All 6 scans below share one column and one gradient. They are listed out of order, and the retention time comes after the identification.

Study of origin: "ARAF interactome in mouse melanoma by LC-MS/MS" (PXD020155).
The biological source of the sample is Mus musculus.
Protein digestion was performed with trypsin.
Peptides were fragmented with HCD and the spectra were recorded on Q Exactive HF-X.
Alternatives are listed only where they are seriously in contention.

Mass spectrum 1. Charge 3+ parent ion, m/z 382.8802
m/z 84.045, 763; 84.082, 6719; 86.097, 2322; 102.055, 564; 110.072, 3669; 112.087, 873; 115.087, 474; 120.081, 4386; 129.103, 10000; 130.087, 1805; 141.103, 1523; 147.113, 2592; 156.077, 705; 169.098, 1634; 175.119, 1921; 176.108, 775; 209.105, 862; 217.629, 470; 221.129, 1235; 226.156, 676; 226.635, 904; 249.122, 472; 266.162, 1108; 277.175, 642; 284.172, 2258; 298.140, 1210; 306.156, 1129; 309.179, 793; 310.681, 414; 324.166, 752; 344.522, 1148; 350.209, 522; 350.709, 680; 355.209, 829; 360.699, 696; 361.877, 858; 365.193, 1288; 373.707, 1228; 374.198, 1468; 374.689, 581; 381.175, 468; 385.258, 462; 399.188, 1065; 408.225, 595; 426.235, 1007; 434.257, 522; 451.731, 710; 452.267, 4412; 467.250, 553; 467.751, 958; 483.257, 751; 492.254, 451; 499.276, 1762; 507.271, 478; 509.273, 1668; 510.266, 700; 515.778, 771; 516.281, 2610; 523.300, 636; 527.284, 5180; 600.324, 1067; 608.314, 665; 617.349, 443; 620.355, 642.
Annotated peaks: y1 at 147.11, y2 at 284.17, y3 at 355.21, y4 at 452.27, y4^2 at 226.64, y5 at 523.30, y6 at 620.36, y6^2 at 310.68, b2 at 226.16, b4 at 426.24, b5 at 527.28, y1-H2O at 129.10, y1-NH3 at 130.09, y2-H2O at 266.16, b4-H2O at 408.23, b5-H2O at 509.27, b10-NH3^2 at 492.25, PAE internal at 298.14, PAH internal at 306.16, PAET internal at 399.19, Imm-E-H2O at 84.05, Imm-K-NH3 at 84.08, Imm-E at 102.06, Imm-H at 110.07
Plausible peptides: {"KPAETPAPAHK": "99%"}
Elution time: 15.7 minutes

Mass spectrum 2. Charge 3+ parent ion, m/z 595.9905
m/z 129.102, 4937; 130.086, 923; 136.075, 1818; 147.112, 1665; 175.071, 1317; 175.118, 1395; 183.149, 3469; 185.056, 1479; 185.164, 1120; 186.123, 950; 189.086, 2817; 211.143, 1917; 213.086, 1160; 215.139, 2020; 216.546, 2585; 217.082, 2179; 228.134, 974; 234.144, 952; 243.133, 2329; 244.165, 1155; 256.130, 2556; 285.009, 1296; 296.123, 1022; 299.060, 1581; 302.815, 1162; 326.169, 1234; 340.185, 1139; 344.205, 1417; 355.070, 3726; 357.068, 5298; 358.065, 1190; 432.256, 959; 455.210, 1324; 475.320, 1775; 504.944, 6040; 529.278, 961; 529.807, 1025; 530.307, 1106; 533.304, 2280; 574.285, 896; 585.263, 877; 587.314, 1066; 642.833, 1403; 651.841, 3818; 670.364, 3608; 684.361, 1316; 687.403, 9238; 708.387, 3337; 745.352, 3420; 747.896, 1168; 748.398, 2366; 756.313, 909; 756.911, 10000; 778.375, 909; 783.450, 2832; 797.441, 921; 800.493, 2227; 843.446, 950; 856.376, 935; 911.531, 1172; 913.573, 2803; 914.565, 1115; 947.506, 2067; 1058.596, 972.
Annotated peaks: y1 at 175.12, y4 at 432.26, y5 at 533.30, y6 at 670.36, y7 at 783.45, y8 at 911.53, y9 at 1058.60, y9^2 at 529.81, y10^2 at 587.31, y11^2 at 651.84, y12^2 at 708.39, y13^2 at 756.91, y13^3 at 504.94, b2 at 175.07, y11-H2O^2 at 642.83, y13-H2O^2 at 747.90, y13-NH3^2 at 748.40, y14-H2O^2 at 797.44, b3-H2O at 256.13, PLE internal at 340.19, PLED internal at 455.21, y9^2 isotope at 530.31
Plausible peptides: {"SSVPLEDFKIHTGLSR": "99%"}
Elution time: 55.4 minutes

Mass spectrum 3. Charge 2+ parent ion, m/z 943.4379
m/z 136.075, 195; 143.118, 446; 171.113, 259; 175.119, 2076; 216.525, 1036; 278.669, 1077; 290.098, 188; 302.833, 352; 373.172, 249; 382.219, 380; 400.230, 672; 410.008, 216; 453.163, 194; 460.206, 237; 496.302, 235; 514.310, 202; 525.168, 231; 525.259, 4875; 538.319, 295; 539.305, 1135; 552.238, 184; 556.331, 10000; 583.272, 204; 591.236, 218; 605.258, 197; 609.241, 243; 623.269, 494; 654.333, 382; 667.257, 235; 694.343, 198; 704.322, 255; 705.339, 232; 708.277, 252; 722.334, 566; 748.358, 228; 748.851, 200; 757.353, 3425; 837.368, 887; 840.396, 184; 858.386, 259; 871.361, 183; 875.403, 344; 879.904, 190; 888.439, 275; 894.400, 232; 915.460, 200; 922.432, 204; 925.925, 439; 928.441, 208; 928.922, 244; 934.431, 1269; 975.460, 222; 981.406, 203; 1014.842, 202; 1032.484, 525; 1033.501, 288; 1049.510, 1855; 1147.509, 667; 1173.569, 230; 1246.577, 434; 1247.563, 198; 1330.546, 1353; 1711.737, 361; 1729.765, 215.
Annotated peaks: y1 at 175.12, y4 at 556.33, y9 at 1049.51, y9^2 at 525.26, y13^2 at 757.35, y15^2 at 858.39, b2 at 171.11, b4 at 373.17, b5 at 460.21, b6 at 623.27, b7 at 722.33, b8 at 837.37, b10 at 981.41, b13 at 1330.55, b16 at 1711.74, y4-H2O at 538.32, y4-NH3 at 539.31, y5-NH3 at 654.33, y7-NH3 at 888.44, y8-NH3 at 975.46, y9-NH3 at 1032.48, y10-NH3 at 1147.51, y11-NH3 at 1246.58, y13-H2O^2 at 748.36, y13-NH3^2 at 748.85, b6-H2O at 605.26, b7-H2O at 704.32, a2 at 143.12, a7 at 694.34, precursor-H2O^2 at 934.43, SDS internal at 290.10, PQR internal at 382.22, SDSY internal at 453.16, Imm-Y at 136.08
Plausible peptides: {"GISDSYVDGSSFDPQRR": "99%"}
Elution time: 50.7 minutes

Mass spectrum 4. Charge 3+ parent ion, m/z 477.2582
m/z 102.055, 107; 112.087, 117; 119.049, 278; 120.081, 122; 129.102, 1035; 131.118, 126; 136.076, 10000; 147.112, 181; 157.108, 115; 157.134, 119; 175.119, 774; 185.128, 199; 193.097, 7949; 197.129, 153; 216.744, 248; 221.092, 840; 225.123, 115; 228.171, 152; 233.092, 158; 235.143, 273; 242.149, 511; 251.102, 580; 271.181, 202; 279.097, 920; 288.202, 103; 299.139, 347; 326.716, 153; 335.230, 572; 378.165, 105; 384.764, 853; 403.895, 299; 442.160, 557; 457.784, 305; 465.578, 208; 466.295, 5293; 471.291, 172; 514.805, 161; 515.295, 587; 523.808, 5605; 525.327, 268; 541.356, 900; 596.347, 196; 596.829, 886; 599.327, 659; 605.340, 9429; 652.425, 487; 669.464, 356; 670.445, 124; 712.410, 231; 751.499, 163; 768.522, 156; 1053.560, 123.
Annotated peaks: y1 at 175.12, y2 at 288.20, y4 at 541.36, y4^2 at 271.18, y5^2 at 335.23, y6 at 768.52, y6^2 at 384.76, y7^2 at 466.30, y8^2 at 523.81, y9^2 at 605.34, y9^3 at 403.90, b2 at 221.09, y1-H2O at 157.11, y5-NH3 at 652.43, y5-NH3^2 at 326.72, y6-NH3 at 751.50, y7-NH3^2 at 457.78, y8-H2O^2 at 514.81, y8-NH3^2 at 515.30, y9-NH3^2 at 596.83, a2 at 193.10, VK internal at 228.17, YD-CO internal at 251.10, YD internal at 279.10, DYV internal at 378.17, YYD internal at 442.16, Imm-R-NH3 at 112.09, Imm-Y at 136.08
Plausible peptides: {"GYYDYVKPRLR": "99%"}
Elution time: 41.8 minutes

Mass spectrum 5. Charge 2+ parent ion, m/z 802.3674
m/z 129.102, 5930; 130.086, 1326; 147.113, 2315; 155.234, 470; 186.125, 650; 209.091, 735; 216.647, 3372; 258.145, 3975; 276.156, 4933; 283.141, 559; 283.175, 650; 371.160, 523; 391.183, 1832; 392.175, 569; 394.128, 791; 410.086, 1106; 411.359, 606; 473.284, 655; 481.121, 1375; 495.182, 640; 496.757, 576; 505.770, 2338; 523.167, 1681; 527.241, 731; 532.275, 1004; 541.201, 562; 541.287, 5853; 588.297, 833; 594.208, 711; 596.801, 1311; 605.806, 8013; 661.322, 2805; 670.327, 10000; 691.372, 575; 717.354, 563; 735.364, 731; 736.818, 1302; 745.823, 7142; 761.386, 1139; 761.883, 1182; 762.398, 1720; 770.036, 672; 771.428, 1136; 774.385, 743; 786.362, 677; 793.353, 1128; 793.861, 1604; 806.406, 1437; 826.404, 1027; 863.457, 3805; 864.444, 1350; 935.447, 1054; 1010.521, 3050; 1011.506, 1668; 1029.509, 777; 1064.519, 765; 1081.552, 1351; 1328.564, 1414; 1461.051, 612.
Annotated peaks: y1 at 147.11, y2 at 276.16, y3 at 391.18, y6 at 762.40, y7 at 863.46, y8 at 1010.52, y8^2 at 505.77, y9 at 1081.55, y9^2 at 541.29, y10^2 at 605.81, y11^2 at 670.33, y12^2 at 745.82, b3 at 394.13, b4 at 523.17, b5 at 594.21, b11 at 1328.56, y1-H2O at 129.10, y1-NH3 at 130.09, y2-H2O at 258.15, y5-H2O at 588.30, y8-H2O^2 at 496.76, y9-NH3 at 1064.52, y9-H2O^2 at 532.28, y10-H2O^2 at 596.80, y11-H2O^2 at 661.32, y12-H2O^2 at 736.82, precursor-H2O^2 at 793.35, precursor-NH3^2 at 793.86, C[+47.9847]EE internal at 410.09, TRSK internal at 473.28, C[+47.9847]EEA internal at 481.12
Plausible peptides: {"IC[+47.9847]EEAFTRSKDEK": "90%"}
Elution time: 30.0 minutes

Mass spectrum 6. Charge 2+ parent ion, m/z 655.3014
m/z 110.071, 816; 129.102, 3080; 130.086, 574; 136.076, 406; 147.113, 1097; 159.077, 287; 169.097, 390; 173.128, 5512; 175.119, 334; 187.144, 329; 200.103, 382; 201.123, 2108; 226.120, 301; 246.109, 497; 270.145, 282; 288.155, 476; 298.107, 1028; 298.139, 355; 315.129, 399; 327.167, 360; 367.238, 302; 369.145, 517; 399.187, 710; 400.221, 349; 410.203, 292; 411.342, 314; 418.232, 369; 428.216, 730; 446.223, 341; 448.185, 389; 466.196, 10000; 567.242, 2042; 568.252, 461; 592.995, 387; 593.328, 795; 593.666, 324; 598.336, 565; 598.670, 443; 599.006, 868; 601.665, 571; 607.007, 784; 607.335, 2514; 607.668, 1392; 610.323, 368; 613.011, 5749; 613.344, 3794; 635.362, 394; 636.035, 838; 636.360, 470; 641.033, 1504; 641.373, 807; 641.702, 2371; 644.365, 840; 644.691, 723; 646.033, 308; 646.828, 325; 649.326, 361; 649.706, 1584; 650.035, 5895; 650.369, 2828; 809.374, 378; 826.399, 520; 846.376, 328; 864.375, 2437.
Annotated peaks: y1 at 147.11, y2 at 298.11, y3 at 369.15, y4 at 466.20, y5 at 567.24, y8 at 864.38, b2 at 201.12, b3 at 288.16, b5 at 446.22, y1-H2O at 129.10, y1-NH3 at 130.09, y4-H2O at 448.19, b3-H2O at 270.15, b4-H2O at 327.17, b5-H2O at 428.22, b9-H2O at 826.40, a2 at 173.13, a5 at 418.23, SGT internal at 246.11, PAE internal at 298.14, TPAE internal at 399.19
Plausible peptides: {"SISGTPAETPAC[+47.9847]K": "90%"}
Elution time: 36.8 minutes